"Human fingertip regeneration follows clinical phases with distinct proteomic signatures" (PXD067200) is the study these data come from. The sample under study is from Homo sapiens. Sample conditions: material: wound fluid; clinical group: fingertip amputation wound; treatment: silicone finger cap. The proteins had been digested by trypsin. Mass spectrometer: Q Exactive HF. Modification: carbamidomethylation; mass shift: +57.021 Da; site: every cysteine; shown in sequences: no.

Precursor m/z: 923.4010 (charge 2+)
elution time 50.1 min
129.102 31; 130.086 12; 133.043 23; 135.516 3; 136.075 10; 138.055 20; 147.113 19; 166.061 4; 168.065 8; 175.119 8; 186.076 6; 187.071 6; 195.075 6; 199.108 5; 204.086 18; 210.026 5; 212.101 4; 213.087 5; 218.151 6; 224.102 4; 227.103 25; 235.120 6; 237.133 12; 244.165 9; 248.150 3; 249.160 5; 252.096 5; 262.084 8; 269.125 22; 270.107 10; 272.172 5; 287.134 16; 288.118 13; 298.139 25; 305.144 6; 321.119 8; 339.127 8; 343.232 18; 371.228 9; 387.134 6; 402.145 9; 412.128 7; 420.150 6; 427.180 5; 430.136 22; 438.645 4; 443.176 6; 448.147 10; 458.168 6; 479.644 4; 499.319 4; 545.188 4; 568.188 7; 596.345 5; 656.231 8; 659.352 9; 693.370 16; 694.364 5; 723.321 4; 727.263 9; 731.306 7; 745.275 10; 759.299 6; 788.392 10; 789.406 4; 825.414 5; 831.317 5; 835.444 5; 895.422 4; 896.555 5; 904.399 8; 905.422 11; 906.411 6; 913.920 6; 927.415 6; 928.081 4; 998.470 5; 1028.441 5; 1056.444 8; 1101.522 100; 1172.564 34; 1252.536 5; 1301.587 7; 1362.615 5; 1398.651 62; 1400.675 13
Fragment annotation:
| m/z | ion |
|---|---|
| 129.10 | y1-18 |
| 130.09 | y1-17 |
| 133.04 | imm. C(cam) |
| 147.11 | y1 |
| 187.07 | b2 |
| 270.11 | b3-18 |
| 288.12 | b3 |
| 298.14 | int(PEA) |
| 343.23 | y3 |
| 387.13 | int(CPE) |
| 420.15 | a4 |
| 430.14 | b4-18 |
| 443.18 | int(PTDE) |
| 448.15 | b4 |
| 458.17 | int(CPEA) |
| 499.32 | y4 |
| 656.23 | b6-18 |
| 659.35 | y5 |
| 727.26 | b7-18 |
| 745.28 | b7 |
| 759.30 | int(PTDECK[Formyl]) |
| 788.39 | y6 |
| 1101.52 | y9 |
| 1172.56 | y10 |
| 1301.59 | y11 |
| 1398.65 | y12 |
Proposed peptides:
1. EGTCPEAPTDECK[Formyl]PVK 0.90
Calculated monoisotopic mass: 1844.7921 Da
Mass error: -2.5 ppm
Share of listed intensity explained: 51%
Bonds covered: 11 of 15
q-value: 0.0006
Protein: Serotransferrin (TF, P02787)
Protein positions: 347-362
Neutral mass: 1844.787 Da